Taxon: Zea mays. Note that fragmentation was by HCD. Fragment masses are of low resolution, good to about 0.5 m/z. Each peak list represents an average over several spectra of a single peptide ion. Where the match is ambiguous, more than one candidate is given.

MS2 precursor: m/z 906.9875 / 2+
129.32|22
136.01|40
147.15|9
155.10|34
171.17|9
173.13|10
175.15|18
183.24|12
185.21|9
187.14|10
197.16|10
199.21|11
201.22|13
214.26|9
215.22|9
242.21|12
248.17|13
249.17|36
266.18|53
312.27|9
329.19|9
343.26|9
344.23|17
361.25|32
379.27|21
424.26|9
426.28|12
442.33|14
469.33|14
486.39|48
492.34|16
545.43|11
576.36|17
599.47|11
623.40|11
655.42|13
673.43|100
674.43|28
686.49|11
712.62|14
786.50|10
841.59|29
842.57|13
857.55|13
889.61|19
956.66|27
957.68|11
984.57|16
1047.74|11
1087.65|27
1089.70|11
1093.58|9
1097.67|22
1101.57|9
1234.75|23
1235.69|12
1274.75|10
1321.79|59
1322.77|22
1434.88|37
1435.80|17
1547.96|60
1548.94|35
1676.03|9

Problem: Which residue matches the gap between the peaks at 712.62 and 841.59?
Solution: The distance between the peaks is 128.97, which fits the residue mass of glutamate (E), 129.04.

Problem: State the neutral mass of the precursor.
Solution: 1811.960 Da; that is (m/z − 1.00728) times 2.

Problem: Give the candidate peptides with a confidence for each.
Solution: HQLLSFMDELIPTIR, 0.99

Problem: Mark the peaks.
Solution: 175.15 = y1 +R, 486.39 = y4 +PTI, 599.47 = y5 +I, 712.62 = y6 +L, 841.59 = y7 +E, 956.66 = y8 +D, 1087.65 = y9 +M, 1234.75 = y10 +F, 1321.79 = y11 +S, 1434.88 = y12 +L, 1547.96 = y13 +L, 1676.03 = y14 +Q, 266.18 = b2 +HQ, 379.27 = b3 +L, 492.34 = b4 +L, 857.55 = b7 +SFM, 1101.57 = b9 +DE, 469.33 = y4-NH3, 248.17 = b2-H2O, 249.17 = b2-NH3, 361.25 = b3-H2O, 842.57 = y7 M+1, 957.68 = y8 M+1, 1235.69 = y10 M+1, 1322.77 = y11 M+1, 1435.80 = y12 M+1, 1548.94 = y13 M+1

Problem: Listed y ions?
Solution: y1, y4, y5, y6, y7, y8, y9, y10, y11, y12, y13 and y14.

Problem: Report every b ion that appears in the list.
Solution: b2, b3, b4, b7 and b9.

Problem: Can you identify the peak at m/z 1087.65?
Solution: mz=1087.65; ion=y9; description=the last 9 residues (MDELIPTIR), charge 1+